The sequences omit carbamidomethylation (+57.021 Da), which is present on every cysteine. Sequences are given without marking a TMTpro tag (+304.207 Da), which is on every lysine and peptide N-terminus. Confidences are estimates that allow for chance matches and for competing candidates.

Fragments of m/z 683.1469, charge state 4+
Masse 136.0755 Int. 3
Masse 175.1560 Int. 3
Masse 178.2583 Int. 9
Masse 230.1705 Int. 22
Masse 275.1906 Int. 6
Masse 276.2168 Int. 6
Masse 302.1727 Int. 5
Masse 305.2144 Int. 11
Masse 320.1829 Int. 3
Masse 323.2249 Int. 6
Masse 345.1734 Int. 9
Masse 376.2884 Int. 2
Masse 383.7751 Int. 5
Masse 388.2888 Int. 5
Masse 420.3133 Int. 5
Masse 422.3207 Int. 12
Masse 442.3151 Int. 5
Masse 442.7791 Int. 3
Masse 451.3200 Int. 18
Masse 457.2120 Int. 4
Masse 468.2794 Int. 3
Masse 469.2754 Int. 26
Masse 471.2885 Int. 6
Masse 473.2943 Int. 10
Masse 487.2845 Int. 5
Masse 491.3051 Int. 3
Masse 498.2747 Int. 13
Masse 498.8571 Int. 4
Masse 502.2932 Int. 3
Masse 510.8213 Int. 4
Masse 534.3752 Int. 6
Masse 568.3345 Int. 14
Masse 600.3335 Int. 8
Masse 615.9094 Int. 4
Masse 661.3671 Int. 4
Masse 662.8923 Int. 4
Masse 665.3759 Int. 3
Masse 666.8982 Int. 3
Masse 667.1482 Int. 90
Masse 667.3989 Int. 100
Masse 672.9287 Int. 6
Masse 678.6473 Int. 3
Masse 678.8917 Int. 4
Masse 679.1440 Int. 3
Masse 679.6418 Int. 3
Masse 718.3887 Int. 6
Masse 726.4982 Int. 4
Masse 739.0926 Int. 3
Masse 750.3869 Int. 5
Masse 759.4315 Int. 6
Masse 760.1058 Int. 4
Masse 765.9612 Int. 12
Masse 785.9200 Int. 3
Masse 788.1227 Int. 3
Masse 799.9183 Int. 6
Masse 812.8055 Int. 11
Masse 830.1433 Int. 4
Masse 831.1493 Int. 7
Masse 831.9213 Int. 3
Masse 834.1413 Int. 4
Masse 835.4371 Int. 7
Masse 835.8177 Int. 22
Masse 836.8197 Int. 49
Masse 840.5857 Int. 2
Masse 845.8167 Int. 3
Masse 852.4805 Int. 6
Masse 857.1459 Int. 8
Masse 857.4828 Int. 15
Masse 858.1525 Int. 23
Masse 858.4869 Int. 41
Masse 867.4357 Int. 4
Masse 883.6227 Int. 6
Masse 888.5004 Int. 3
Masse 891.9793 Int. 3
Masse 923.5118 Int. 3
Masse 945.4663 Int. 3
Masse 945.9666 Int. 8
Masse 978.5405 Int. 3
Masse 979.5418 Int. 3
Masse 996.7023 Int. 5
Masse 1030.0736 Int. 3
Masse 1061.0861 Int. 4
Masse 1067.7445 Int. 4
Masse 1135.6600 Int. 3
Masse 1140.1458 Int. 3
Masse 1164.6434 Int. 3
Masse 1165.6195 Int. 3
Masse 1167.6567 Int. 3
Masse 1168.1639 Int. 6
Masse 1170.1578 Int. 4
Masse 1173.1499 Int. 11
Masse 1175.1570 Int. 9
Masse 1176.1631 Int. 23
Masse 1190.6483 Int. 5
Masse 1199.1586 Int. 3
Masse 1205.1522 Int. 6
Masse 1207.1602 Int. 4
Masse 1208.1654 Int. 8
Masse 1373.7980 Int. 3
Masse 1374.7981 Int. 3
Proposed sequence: M[+15.9949]KAEDGENYAIKK
Confidence in the match: high
Mods: oxidation on M1
Mass error: +0.3 ppm
Intensity explained: 36%
Cleavages seen: 9 of 12
Taxon: Mus musculus
Observed mass: 2728.558 Da
Assigned peaks:
| m/z | ion |
|---|---|
| 136.0755 | imm(Y) |
| 305.2144 | whole tag |
| 442.3151 | y2^2 |
| 442.7791 | b2^2 |
| 451.3200 | y1 |
| 498.8571 | y3^2 |
| 534.3752 | y4^2 |
| 600.3335 | b5^2 |
| 615.9094 | y5^2 |
| 667.1482 | parent-64^4 |
| 667.3989 | parent-64^4 M+1 |
| 672.9287 | y6^2 |
| 678.6473 | parent-18^4 |
| 678.8917 | parent-17^4 |
| 679.1440 | parent-17^4 M+1 |
| 750.3869 | b8^2 |
| 760.1058 | y12^3 |
| 765.9612 | y8^2 |
| 831.9213 | b9^2 |
| 867.4357 | b10^2 |
| 883.6227 | y2 |
| 923.5118 | y11^2 |
| 996.7023 | y3 |
| 1067.7445 | y4 |
| 1135.6600 | b5-64 |

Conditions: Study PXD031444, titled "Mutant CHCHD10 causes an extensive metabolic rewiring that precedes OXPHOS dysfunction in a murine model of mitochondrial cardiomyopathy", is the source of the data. The analysed material came from Mus musculus. Sample conditions: material: heart. Protein cleavage by trypsin. Recorded with HCD fragmentation (instrument: Orbitrap Fusion Lumos).